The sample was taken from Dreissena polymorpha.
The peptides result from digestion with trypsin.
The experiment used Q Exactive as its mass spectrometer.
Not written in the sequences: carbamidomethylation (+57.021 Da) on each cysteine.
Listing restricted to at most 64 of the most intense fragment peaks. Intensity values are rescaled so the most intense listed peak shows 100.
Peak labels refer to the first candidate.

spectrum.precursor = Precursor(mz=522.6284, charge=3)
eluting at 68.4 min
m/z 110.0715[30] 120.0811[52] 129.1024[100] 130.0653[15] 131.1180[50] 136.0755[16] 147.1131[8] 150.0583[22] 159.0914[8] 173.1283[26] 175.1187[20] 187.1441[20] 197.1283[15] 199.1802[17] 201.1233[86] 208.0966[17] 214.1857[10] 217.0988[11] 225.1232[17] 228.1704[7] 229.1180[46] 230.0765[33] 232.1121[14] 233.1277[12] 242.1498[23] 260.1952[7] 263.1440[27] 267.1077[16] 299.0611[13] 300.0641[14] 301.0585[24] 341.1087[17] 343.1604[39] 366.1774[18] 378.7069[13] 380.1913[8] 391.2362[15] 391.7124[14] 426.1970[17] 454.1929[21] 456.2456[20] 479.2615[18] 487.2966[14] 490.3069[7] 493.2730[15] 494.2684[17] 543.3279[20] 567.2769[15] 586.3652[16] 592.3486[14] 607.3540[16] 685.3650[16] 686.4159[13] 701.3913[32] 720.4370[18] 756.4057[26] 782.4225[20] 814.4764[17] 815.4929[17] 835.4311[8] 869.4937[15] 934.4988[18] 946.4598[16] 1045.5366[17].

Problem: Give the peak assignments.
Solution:
110.0715: immonium H
263.1440: y2
756.4057: y6
242.1498: b2
150.0583: y1
454.1929: b4-NH3
225.1232: b2-NH3
869.4937: y7
391.2362: y3
567.2769: b5-NH3
378.7069: y6^2
490.3069: y4

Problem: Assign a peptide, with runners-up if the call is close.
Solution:
#1 IQNDILIHEVKLM | very high, 99%